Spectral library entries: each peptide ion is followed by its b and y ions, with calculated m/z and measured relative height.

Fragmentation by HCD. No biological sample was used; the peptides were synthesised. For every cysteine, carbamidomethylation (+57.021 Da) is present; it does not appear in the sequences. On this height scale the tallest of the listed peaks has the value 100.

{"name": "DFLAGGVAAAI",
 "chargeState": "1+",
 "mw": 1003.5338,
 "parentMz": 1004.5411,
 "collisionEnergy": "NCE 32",
 "peak_list": {"203.139": [13, "y2"],"263.103": [60, "b2"],"376.187": [84, "b3"],"447.224": [43, "b4"],"504.245": [13, "b5"],"561.267": [100, "b6"],"660.335": [67, "b7"],"731.372": [60, "b8"],"802.409": [25, "b9"],"873.446": [6, "b10"]}}

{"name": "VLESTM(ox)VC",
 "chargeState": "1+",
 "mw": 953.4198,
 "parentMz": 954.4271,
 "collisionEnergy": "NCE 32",
 "peak_list": {"179.048": [45, "y1"],"213.160": [81, "b2"],"278.117": [100, "y2"],"342.202": [47, "b3"],"425.152": [89, "y3"],"429.234": [21, "b4"],"526.200": [43, "y4"],"530.282": [34, "b5"],"613.232": [16, "y5"],"677.317": [56, "b6"],"742.275": [9, "y6"],"776.386": [12, "b7"]}}

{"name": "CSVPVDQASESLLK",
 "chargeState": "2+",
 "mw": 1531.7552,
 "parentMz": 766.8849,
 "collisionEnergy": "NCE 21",
 "peak_list": {"147.113": [2, "y1"],"248.070": [12, "b2"],"260.197": [2, "y2"],"347.138": [45, "b3"],"444.191": [2, "b4"],"460.313": [2, "y4"],"543.260": [2, "b5"],"593.819": [43, "y11(2+)"],"643.354": [13, "y12(2+)"],"658.286": [2, "b6"],"676.388": [3, "y6"],"747.425": [4, "y7"],"875.483": [4, "y8"],"990.510": [8, "y9"],"1186.631": [100, "y11"],"1285.700": [4, "y12"]}}

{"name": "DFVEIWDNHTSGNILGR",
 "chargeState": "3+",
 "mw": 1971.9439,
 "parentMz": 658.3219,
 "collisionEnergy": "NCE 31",
 "peak_list": {"175.119": [10, "y1"],"232.140": [15, "y2"],"263.103": [100, "b2"],"345.224": [11, "y3"],"362.171": [24, "b3"],"458.309": [3, "y4"],"477.759": [11, "y9(2+)"],"491.214": [18, "b4"],"534.781": [17, "y10(2+)"],"572.352": [3, "y5"],"592.294": [25, "y11(2+)"],"604.298": [5, "b5"],"629.373": [15, "y6"],"685.334": [84, "y12(2+)"],"716.405": [34, "y7"],"741.876": [54, "y13(2+)"],"806.397": [58, "y14(2+)"],"817.453": [50, "y8"],"855.932": [37, "y15(2+)"],"954.512": [17, "y9"],"1068.554": [11, "y10"],"1183.581": [13, "y11"],"1369.661": [6, "y12"]}}

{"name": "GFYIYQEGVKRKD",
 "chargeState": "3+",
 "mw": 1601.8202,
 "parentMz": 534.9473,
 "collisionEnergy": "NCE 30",
 "peak_list": {"134.045": [4, "y1"],"205.097": [12, "b2"],"262.140": [3, "y2"],"351.716": [2, "y6(2+)"],"368.160": [13, "b3"],"416.238": [1, "y7(2+)"],"418.241": [3, "y3"],"480.267": [9, "y8(2+)"],"546.336": [2, "y4"],"561.799": [85, "y9(2+)"],"618.341": [72, "y10(2+)"],"699.872": [100, "y11(2+)"],"702.426": [8, "y6"],"831.468": [8, "y7"],"959.527": [4, "y8"],"1122.590": [4, "y9"]}}

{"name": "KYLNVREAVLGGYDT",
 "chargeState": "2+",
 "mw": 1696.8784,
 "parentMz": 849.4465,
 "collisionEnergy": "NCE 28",
 "peak_list": {"120.066": [6, "y1"],"235.092": [22, "y2"],"292.166": [10, "b2"],"398.156": [8, "y3"],"405.250": [9, "b3"],"452.256": [3, "b7(2+)"],"487.775": [5, "b8(2+)"],"512.199": [10, "y5"],"537.309": [13, "b9(2+)"],"593.851": [27, "b10(2+)"],"618.361": [3, "b5"],"622.362": [13, "b11(2+)"],"625.283": [21, "y6"],"650.872": [36, "b12(2+)"],"724.351": [9, "y7"],"732.404": [33, "b13(2+)"],"774.462": [5, "b6"],"789.917": [100, "b14(2+)"],"795.388": [7, "y8"],"903.505": [6, "b7"],"974.542": [11, "b8"],"1073.610": [42, "b9"],"1080.532": [10, "y10"],"1179.600": [6, "y11"],"1186.694": [34, "b10"],"1243.716": [8, "b11"],"1293.643": [14, "y12"],"1300.737": [15, "b12"],"1406.727": [11, "y13"],"1463.801": [5, "b13"],"1569.791": [3, "y14"]}}

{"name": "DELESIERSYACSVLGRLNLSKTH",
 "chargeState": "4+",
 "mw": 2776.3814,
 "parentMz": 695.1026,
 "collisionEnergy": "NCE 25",
 "peak_list": {"156.077": [19, "y1"],"245.077": [67, "b2"],"257.124": [11, "y2"],"358.161": [27, "b3"],"413.251": [1, "y11(3+)"],"472.251": [5, "y4"],"486.735": [4, "b8(2+)"],"487.203": [15, "b4"],"495.605": [11, "y13(3+)"],"513.296": [18, "y9(2+)"],"519.284": [5, "y14(3+)"],"530.251": [2, "b9(2+)"],"569.838": [38, "y10(2+)"],"573.638": [2, "y15(3+)"],"574.235": [2, "b5"],"611.783": [4, "b10(2+)"],"619.372": [14, "y11(2+)"],"647.302": [10, "b11(2+)"],"654.683": [10, "y17(3+)"],"662.888": [24, "y12(2+)"],"697.697": [31, "y18(3+)"],"735.392": [23, "y19(3+)"],"742.904": [27, "y13(2+)"],"764.402": [100, "y20(3+)"],"770.833": [4, "b13(2+)"],"778.422": [27, "y14(2+)"],"807.417": [94, "y21(3+)"],"845.111": [89, "y22(3+)"],"859.954": [4, "y15(2+)"],"903.470": [4, "y16(2+)"],"1046.042": [4, "y18(2+)"],"1059.495": [4, "b9"],"1222.559": [2, "b10"],"1293.596": [1, "b11"]}}

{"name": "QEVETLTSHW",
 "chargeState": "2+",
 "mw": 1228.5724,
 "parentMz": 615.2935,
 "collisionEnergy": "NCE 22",
 "peak_list": {"205.097": [16, "y1"],"258.108": [47, "b2"],"342.156": [18, "y2"],"357.177": [20, "b3"],"372.687": [2, "y6(2+)"],"429.188": [32, "y3"],"437.209": [8, "y7(2+)"],"486.219": [8, "b4"],"486.743": [16, "y8(2+)"],"513.249": [21, "b9(2+)"],"530.236": [92, "y4"],"587.267": [6, "b5"],"643.320": [60, "y5"],"700.351": [3, "b6"],"744.367": [100, "y6"],"873.410": [81, "y7"],"972.479": [72, "y8"],"1101.521": [10, "y9"]}}

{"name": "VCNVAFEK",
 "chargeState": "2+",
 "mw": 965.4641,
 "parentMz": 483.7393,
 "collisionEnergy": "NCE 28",
 "peak_list": {"147.113": [11, "y1"],"260.106": [41, "b2"],"276.155": [11, "y2"],"374.149": [16, "b3"],"423.224": [23, "y3"],"434.205": [29, "y7(2+)"],"473.218": [4, "b4"],"494.261": [35, "y4"],"544.255": [3, "b5"],"593.329": [19, "y5"],"707.372": [100, "y6"],"867.403": [83, "y7"]}}

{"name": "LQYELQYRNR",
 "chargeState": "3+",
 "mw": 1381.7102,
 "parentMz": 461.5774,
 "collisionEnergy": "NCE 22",
 "peak_list": {"242.150": [13, "b2"],"425.238": [3, "y6(2+)"],"489.759": [6, "y7(2+)"],"571.291": [100, "y8(2+)"],"635.320": [18, "y9(2+)"]}}

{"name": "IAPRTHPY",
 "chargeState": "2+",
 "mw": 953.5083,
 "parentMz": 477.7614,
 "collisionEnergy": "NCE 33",
 "peak_list": {"182.081": [25, "y1"],"185.128": [11, "b2"],"279.134": [100, "y2"],"338.698": [5, "b6(2+)"],"385.701": [18, "y6(2+)"],"387.224": [3, "b7(2+)"],"416.193": [1, "y3"],"421.219": [8, "y7(2+)"],"438.282": [3, "b4"],"539.330": [5, "b5"],"673.342": [2, "y5"],"676.389": [92, "b6"],"770.394": [45, "y6"],"841.432": [13, "y7"]}}

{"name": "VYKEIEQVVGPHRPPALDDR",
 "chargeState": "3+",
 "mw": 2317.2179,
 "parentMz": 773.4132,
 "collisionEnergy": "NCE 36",
 "peak_list": {"175.119": [68, "y1"],"263.139": [8, "b2"],"290.146": [100, "y2"],"391.234": [5, "b3"],"470.254": [5, "y8(2+)"],"520.277": [23, "b4"],"587.310": [9, "y10(2+)"],"615.821": [18, "y11(2+)"],"665.355": [17, "y12(2+)"],"714.889": [15, "y13(2+)"],"762.403": [4, "b6"],"778.918": [21, "y14(2+)"],"783.400": [31, "y7"],"843.440": [49, "y15(2+)"],"899.982": [53, "y16(2+)"],"900.991": [26, "b16(2+)"],"964.503": [59, "y17(2+)"],"989.530": [4, "b8"],"1028.550": [29, "y18(2+)"],"1110.082": [5, "y19(2+)"],"1145.620": [4, "b10"]}}

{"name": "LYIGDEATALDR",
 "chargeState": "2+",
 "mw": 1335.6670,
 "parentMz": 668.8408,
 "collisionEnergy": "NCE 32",
 "peak_list": {"175.119": [12, "y1"],"277.155": [52, "b2"],"290.146": [3, "y2"],"390.239": [1, "b3"],"403.230": [4, "y3"],"474.267": [7, "y4"],"530.767": [2, "y10(2+)"],"575.315": [13, "y5"],"646.352": [20, "y6"],"775.394": [23, "y7"],"890.421": [17, "y8"],"947.443": [100, "y9"],"1060.527": [67, "y10"],"1223.590": [6, "y11"]}}